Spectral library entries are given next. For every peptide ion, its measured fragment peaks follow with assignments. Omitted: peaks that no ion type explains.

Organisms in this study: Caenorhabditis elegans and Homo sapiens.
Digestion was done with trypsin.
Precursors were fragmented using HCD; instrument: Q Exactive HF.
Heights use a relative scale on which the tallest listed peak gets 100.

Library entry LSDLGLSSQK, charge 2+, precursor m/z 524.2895
84.045	5	imm. Q-17
84.081	9	imm. K-17
86.097	100	imm. L/I
101.072	5	imm. Q
129.103	16	y1-18
130.087	8	y1-17
147.077	13	int(SS-28)
147.113	18	y1
157.061	5	int(SS-18)
171.113	4	int(LG)
173.129	24	a2
175.072	7	int(SS)
183.113	5	b2-18
201.124	22	b2
258.145	7	y2-17
298.139	12	b3-18
316.151	15	b3
362.203	10	y3
449.236	12	y4
619.341	24	y6
732.426	8	y7
847.455	12	y8
934.487	13	y9
Estimated probability: 99%

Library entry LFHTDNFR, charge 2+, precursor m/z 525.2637
86.097	40	imm. L/I
110.072	100	imm. H
112.087	5	imm. R-17
120.081	45	imm. F
158.092	7	y1-17
175.119	19	y1
233.165	28	a2
239.114	9	int(HT)
257.138	6	int(FH-28)
285.134	19	int(FH)
322.187	4	y2
380.208	8	b3-18
386.180	66	y6-18^2
395.186	56	y6^2
398.219	10	b3
419.204	4	y3-17
436.231	23	y3
459.717	13	y7-18^2
468.718	7	y7^2
551.256	17	y4
634.296	5	y5-18
652.306	62	y5
771.353	6	y6-18
789.365	30	y6
Estimated probability: 99%

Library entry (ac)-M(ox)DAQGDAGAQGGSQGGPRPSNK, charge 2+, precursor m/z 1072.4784
187.071	10	int(DA)
190.054	47	b1
301.114	12	int(QGD)
305.080	72	b2
312.118	22	b3-64
315.130	20	int(DAQ)
372.151	14	int(DAQG)
376.117	74	b3
445.241	18	y4
504.177	13	b4
561.199	12	b5
676.219	11	b6
699.339	13	y15^2
734.866	39	y16^2
755.416	10	y7
812.423	20	y8
820.896	34	y18^2
876.417	24	y19-17^2
920.439	33	y20^2
977.952	11	y21^2
1027.517	12	y10
1040.474	100	parent-64^2
1063.463	9	parent-18^2
1084.539	16	y11
1141.573	73	y12
1252.594	14	y13-17
1269.621	45	y13
1340.659	23	y14
1397.690	58	y15
1468.721	46	y16
1583.731	16	y17
1640.768	59	y18
1768.840	13	y19
Estimated probability: 99%

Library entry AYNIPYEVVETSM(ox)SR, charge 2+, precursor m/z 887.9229
136.076	25	imm. Y
175.119	17	y1
207.113	32	a2
235.108	52	b2
349.151	76	b3
390.165	11	int(PYE)
489.237	8	int(PYEV)
726.314	8	y6
825.381	11	y7
924.444	9	y8
989.498	11	y9-64
1053.491	8	y9
1249.607	100	y11-64
1313.607	56	y11
Estimated probability: 99%